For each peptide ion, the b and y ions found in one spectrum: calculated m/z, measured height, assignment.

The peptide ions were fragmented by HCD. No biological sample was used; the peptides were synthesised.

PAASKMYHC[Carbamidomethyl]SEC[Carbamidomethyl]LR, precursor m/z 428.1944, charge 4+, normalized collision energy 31
169.097|54 = b_2
175.119|77 = y_1
228.134|12 = b_5^2
240.134|62 = b_3
288.203|47 = y_2
327.166|21 = b_4
412.673|8 = y_6^2
443.716|21 = b_8^2
448.234|100 = y_3
455.261|9 = b_5
481.203|51 = y_7^2
490.881|14 = y_11^3
514.560|12 = y_12^3
538.239|21 = y_13^3
562.734|35 = y_8^2
577.276|55 = y_4
628.254|31 = y_9^2
664.308|76 = y_5
692.302|15 = y_10^2
735.818|21 = y_11^2
771.337|11 = y_12^2
824.339|61 = y_6
961.398|10 = y_7
1124.461|8 = y_8

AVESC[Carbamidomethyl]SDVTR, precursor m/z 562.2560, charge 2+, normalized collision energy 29
171.113|55 = b_2
175.119|6 = y_1
276.167|13 = y_2
300.155|8 = b_3
369.166|9 = y_6^2
375.235|13 = y_3
387.187|2 = b_4
412.682|3 = y_7^2
477.203|3 = y_8^2
490.262|12 = y_4
526.737|2 = y_9^2
547.218|1 = b_5
577.294|32 = y_5
737.325|29 = y_6
824.357|76 = y_7
953.399|100 = y_8
1052.468|1 = y_9

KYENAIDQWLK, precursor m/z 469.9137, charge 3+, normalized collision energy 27
147.113|14 = y_1
260.197|9 = y_2
268.129|2 = b_4^2
292.166|2 = b_2
303.648|4 = b_5^2
345.184|2 = y_5^2
421.208|4 = b_3
437.245|5 = y_7^2
446.276|10 = y_3
535.251|18 = b_4
574.335|13 = y_4
606.288|70 = b_5
689.362|100 = y_5
719.372|3 = b_6
802.446|12 = y_6
834.399|2 = b_7

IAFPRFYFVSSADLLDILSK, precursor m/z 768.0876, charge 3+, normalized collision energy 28
147.113|18 = y_1
185.128|55 = b_2
234.145|42 = y_2
332.197|20 = b_3
347.229|31 = y_3
448.245|18 = b_7^2
460.313|25 = y_4
521.779|34 = b_8^2
571.313|33 = b_9^2
575.340|59 = y_5
614.829|15 = b_10^2
658.345|8 = b_11^2
688.424|82 = y_6
732.419|10 = b_6
751.377|33 = b_13^2
807.919|14 = b_14^2
859.456|34 = y_15^2
895.482|37 = b_7
921.975|13 = b_16^2
986.033|34 = y_17^2
987.572|68 = y_9
1042.551|100 = b_8
1059.567|40 = y_18^2
1074.604|55 = y_10
1095.086|15 = y_19^2
1141.619|56 = b_9
1161.636|75 = y_11
1228.651|17 = b_10

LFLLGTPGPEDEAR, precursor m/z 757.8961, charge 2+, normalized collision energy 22
175.119|1 = y_1
246.156|2 = y_2
261.160|19 = b_2
374.244|36 = b_3
375.199|1 = y_3
435.701|4 = y_8^2
486.225|1 = y_9^2
487.328|12 = b_4
490.226|1 = y_4
514.736|1 = y_10^2
544.349|5 = b_5
571.278|6 = y_11^2
627.820|15 = y_12^2
645.397|26 = b_6
701.354|2 = y_13^2
716.321|3 = y_6
742.450|1 = b_7
773.342|5 = y_7
799.471|1 = b_8
870.395|100 = y_8
971.443|12 = y_9
1025.567|1 = b_10
1028.464|43 = y_10
1141.548|13 = y_11
1254.632|4 = y_12
1269.636|1 = b_12
1340.673|1 = b_13

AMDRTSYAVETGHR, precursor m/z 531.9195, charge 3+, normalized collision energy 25
175.119|5 = y_1
235.627|10 = y_4^2
300.148|14 = y_5^2
312.178|3 = y_2
349.683|27 = y_6^2
369.199|27 = y_3
385.201|11 = y_7^2
413.182|4 = b_7^2
448.700|25 = b_8^2
466.733|2 = y_8^2
470.247|57 = y_4
498.234|9 = b_9^2
562.756|13 = b_10^2
599.290|100 = y_5
613.280|3 = b_11^2
662.293|8 = b_6
696.337|26 = y_12^2
698.358|37 = y_6
761.857|4 = y_13^2
769.395|12 = y_7
825.356|29 = b_7
896.393|88 = b_8
995.461|22 = b_9
1124.504|4 = b_10